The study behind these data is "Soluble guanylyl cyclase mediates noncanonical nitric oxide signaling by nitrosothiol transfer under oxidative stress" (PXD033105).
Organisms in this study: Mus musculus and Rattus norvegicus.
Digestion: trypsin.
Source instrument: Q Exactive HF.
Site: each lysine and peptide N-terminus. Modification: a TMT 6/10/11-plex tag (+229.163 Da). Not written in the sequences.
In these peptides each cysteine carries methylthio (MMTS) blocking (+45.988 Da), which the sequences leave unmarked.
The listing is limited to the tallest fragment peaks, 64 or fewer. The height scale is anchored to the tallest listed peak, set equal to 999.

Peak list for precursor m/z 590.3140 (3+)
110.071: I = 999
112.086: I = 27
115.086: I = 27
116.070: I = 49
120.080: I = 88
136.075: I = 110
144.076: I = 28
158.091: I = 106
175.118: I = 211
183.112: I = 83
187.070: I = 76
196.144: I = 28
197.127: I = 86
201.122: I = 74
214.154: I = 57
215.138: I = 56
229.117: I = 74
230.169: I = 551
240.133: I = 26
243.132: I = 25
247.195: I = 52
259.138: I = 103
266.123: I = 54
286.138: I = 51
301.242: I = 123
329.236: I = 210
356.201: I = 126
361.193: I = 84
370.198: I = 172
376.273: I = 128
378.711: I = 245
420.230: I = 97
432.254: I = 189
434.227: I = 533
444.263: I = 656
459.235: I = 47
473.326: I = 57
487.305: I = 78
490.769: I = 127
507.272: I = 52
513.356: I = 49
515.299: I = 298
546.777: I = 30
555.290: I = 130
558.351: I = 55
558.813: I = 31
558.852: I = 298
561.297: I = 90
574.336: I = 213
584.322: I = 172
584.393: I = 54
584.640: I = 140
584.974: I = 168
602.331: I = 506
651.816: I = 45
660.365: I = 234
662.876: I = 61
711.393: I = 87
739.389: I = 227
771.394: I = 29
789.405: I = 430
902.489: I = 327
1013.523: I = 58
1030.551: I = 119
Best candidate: VDASHQIEVEGVTR
Reliability: 99%
PTMs: only the fixed ones | Theoretical neutral mass: 1767.9318 Da | Precursor error: -6.6 ppm | Matched intensity: 79% | Bonds covered: 11 of 13 | Order not fixed by the main ion series: G11-T13
Peak identities: 110.071 (imm(H)); 112.086 (imm(R-NH3)); 158.091 (y1-NH3); 175.118 (y1); 183.112 (internal VT-H2O); 187.070 (internal DA); 201.122 (internal VT); 215.138 (internal IE-CO); 229.117 (internal EV); 230.169 (cleaved tag); 243.132 (internal IE); 259.138 (y2-NH3); 266.123 (internal HQ); 286.138 (internal VEG); 301.242 (a1); 329.236 (b1); 361.193 (b5-H2O++); 370.198 (b5++); 432.254 (y4); 434.227 (b6++); 444.263 (b2); 487.305 (a3); 490.769 (b7++); 515.299 (b3); 546.777 (b8-NH3++); 555.290 (b8++); 561.297 (y5); 574.336 (a4); 584.640 (prec-NH3+++); 584.974 (prec-NH3+++ isotope); 602.331 (b4); 660.365 (y6); 711.393 (a5); 739.389 (b5); 771.394 (y7-H2O); 789.405 (y7); 902.489 (y8); 1013.523 (y9-NH3); 1030.551 (y9)